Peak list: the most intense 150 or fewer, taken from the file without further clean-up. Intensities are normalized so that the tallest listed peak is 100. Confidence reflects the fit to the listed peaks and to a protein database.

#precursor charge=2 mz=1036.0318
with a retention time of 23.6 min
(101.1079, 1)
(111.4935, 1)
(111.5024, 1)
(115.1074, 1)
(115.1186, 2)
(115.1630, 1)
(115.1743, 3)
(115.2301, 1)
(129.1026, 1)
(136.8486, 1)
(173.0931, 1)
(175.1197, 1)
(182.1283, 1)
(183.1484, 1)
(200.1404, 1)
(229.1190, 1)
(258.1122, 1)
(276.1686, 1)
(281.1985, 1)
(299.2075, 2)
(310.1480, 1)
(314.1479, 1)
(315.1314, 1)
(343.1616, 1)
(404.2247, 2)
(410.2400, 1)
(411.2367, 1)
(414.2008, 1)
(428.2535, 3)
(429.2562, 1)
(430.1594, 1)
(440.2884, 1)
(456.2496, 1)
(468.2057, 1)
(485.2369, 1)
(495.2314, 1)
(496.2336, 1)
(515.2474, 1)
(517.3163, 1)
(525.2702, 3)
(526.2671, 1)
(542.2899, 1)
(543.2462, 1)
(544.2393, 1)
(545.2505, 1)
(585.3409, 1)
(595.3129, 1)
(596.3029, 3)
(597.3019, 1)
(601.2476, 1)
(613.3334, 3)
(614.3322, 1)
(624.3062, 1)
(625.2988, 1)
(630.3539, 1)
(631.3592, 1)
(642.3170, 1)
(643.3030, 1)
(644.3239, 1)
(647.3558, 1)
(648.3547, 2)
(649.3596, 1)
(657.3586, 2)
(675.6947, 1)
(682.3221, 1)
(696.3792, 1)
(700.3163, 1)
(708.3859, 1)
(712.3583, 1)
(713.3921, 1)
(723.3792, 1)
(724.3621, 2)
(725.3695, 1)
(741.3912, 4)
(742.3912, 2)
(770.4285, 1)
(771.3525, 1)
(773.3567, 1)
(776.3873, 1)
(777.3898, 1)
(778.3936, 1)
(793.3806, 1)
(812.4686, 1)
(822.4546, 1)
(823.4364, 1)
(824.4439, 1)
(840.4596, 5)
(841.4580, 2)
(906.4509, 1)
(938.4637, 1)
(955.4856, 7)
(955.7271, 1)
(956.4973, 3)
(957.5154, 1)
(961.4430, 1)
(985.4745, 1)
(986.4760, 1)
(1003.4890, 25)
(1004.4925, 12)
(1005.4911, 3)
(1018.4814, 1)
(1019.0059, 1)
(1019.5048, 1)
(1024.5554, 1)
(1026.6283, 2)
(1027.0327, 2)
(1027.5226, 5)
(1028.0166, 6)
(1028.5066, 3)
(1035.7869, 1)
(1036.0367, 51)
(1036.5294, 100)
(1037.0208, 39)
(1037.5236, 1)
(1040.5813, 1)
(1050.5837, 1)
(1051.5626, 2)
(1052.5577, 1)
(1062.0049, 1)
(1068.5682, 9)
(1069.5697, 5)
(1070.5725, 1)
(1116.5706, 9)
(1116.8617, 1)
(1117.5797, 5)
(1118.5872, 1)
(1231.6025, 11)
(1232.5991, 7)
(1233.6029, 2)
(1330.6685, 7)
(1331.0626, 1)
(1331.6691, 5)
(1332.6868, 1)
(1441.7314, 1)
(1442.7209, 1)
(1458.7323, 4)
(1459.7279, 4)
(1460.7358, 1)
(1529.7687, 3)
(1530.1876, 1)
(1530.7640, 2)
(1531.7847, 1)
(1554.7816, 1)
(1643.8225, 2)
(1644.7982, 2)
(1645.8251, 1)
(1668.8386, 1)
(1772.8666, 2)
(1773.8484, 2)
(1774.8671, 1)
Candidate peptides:
1. KAVENAQVDIPEEMIQTR (confidence 99%)
Elemental formula: C87H147N25O31S
Theoretical neutral mass: 2070.0416 Da
Share of listed intensity explained: 80%
Measured neutral mass: 2070.049 Da
Order not fixed by the main ion series: K1-A2
What each peak is: 175.1197 = y(1)+ | 276.1686 = y(2)+ | 404.2247 = y(3)+ | 517.3163 = y(4)+ | 648.3547 = y(5)+ | 777.3898 = y(6)+ | 906.4509 = y(7)+ | 1003.4890 = y(8)+ | 1116.5706 = y(9)+ | 1231.6025 = y(10)+ | 1330.6685 = y(11)+ | 1458.7323 = y(12)+ | 1529.7687 = y(13)+ | 1643.8225 = y(14)+ | 1772.8666 = y(15)+ | 200.1404 = b(2)+ | 299.2075 = b(3)+ | 428.2535 = b(4)+ | 542.2899 = b(5)+ | 613.3334 = b(6)+ | 741.3912 = b(7)+ | 840.4596 = b(8)+ | 955.4856 = b(9)+ | 1068.5682 = b(10)+ | 712.3583 = b(13)++ | 1554.7816 = b(14)+ | 985.4745 = y(8)-H2O+ | 986.4760 = y(8)-NH3+ | 1441.7314 = y(12)-NH3+ | 182.1283 = b(2)-H2O+ | 281.1985 = b(3)-H2O+ | 410.2400 = b(4)-H2O+ | 525.2702 = b(5)-NH3+ | 595.3129 = b(6)-H2O+ | 596.3029 = b(6)-NH3+ | 723.3792 = b(7)-H2O+ | 724.3621 = b(7)-NH3+ | 822.4546 = b(8)-H2O+ | 823.4364 = b(8)-NH3+ | 938.4637 = b(9)-NH3+ | 1051.5626 = b(10)-NH3+ | 526.2671 = b(10)-NH3++ | 101.1079 = a(1)+ | 585.3409 = a(6)+ | 713.3921 = a(7)+ | 812.4686 = a(8)+ | 1040.5813 = a(10)+ | 1027.0327 = precursor-H2O++ | 1027.5226 = precursor-NH3++ | 1036.0367 = precursor++ | 229.1190 = int VE | 314.1479 = int NAQ | 315.1314 = int ENA | 343.1616 = int VEN | 414.2008 = int AVEN | 456.2496 = int QVDI | 429.2562 = b(4)+ 13C | 597.3019 = b(6)-NH3+ 13C | 614.3322 = b(6)+ 13C | 649.3596 = y(5)+ 13C | 725.3695 = b(7)-NH3+ 13C | 742.3912 = b(7)+ 13C | 778.3936 = y(6)+ 13C | 824.4439 = b(8)-NH3+ 13C | 841.4580 = b(8)+ 13C | 956.4973 = b(9)+ 13C | 1004.4925 = y(8)+ 13C | 1005.4911 = y(8)+ 13C2 | 1028.0166 = precursor-NH3++ 13C | 1036.5294 = precursor++ 13C | 1052.5577 = b(10)-NH3+ 13C | 1069.5697 = b(10)+ 13C | 1070.5725 = b(10)+ 13C2 | 1117.5797 = y(9)+ 13C | 1118.5872 = y(9)+ 13C2 | 1232.5991 = y(10)+ 13C | 1233.6029 = y(10)+ 13C2 | 1331.6691 = y(11)+ 13C | 1459.7279 = y(12)+ 13C | 1460.7358 = y(12)+ 13C2 | 1530.7640 = y(13)+ 13C

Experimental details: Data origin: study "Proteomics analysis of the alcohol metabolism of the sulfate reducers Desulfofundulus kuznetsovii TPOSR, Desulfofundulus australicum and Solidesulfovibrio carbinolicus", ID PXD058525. Digestion: trypsin. Recorded with HCD fragmentation (instrument: Orbitrap Exploris 480).